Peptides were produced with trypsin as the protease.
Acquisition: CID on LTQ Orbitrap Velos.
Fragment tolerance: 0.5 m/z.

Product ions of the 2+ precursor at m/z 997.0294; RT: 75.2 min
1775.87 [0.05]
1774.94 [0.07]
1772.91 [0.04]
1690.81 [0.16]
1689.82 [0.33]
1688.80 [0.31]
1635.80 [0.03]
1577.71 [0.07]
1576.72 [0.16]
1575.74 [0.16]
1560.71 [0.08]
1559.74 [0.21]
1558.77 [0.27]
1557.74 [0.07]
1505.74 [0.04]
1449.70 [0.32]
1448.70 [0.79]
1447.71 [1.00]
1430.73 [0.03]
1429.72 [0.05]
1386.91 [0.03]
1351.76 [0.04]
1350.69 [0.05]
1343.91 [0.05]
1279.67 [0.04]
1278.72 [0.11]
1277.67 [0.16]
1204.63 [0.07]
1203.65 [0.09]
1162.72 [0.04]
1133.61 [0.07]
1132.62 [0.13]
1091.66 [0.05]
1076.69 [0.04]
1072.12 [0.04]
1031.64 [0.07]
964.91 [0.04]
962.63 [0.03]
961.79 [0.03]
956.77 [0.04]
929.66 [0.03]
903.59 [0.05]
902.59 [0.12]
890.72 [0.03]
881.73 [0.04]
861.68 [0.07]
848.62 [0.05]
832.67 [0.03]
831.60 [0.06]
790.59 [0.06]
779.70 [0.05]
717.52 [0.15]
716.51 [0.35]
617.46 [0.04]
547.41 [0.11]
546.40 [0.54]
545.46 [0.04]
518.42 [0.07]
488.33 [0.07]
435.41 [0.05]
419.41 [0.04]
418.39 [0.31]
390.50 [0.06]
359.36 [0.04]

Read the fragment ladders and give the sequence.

The precursor appears at m/z 997.0294 with charge 2+; its neutral mass is 1992.044 Da.

y ions read from the C-terminal end; the starting point is water plus a proton (19.018):
y? 359.36: +340.34 = an unassigned stretch
y? 488.33: +128.97 = E
y? 617.46: +129.13 = E
y? 716.51: +99.05 = V
y? 831.60: +115.09 = D
y? 902.59: +70.99 = A
y? 1031.64: +129.05 = E
y? 1132.62: +100.98 = T
y? 1203.65: +71.03 = A
y? 1350.69: +147.04 = F
y? 1447.71: +97.02 = P
y? 1575.74: +128.03 = Q
From the last y ion to the whole peptide (MH+): 417.31 = L/I with the terminal +304.21

b series | from N-terminus | start H+ (1.007):
b1 418.39: +417.38 = L/I with the terminal +304.21
b2 546.40: +128.01 = Q
b4 790.59: +244.19 = perhaps D + E, or F + P, or L/I + M, or M(+15.99) + P (order unknown)
b5 861.68: +71.09 = A
b6 962.63: +100.95 = T
b7 1091.66: +129.03 = E
b8 1162.72: +71.06 = A
b9 1277.67: +114.95 = D
b11 1505.74: +228.07 = perhaps D + L/I, or E + V, or M + P, or N + N (order unknown)

Reading, N- to C-terminus: (itraq8)-LQPFATEADVEE[gap 340.34] (unresolved stretches are given as masses). I and L are not distinguished.

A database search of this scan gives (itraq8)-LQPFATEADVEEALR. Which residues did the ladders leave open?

340.34: ALR, 340.222 by calculation
Its calculated mass is 1992.047 Da, and the precursor gives 1992.044.

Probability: 99%
Peak assignments: 359.36 y3 | 390.50 a1 | 418.39 b1 | 419.41 b1 iso1 | 488.33 y4 | 518.42 a2 | 546.40 b2 | 547.41 b2 iso1 | 617.46 y5 | 716.51 y6 | 717.52 y6 iso1 | 790.59 b4 | 831.60 y7 | 832.67 y7 iso1 | 861.68 b5 | 902.59 y8 | 903.59 y8 iso1 | 962.63 b6 | 1031.64 y9 | 1091.66 b7 | 1132.62 y10 | 1133.61 y10 iso1 | 1162.72 b8 | 1203.65 y11 | 1204.63 y11 iso1 | 1277.67 b9 | 1278.72 b9 iso1 | 1350.69 y12 | 1351.76 y12 iso1 | 1429.72 y13-18 | 1447.71 y13 | 1448.70 y13 iso1 | 1505.74 b11 | 1557.74 y14-18 | 1558.77 y14-17 | 1559.74 y14-17 iso1 | 1575.74 y14 | 1576.72 y14 iso1 | 1688.80 b13-17 | 1689.82 b13-17 iso1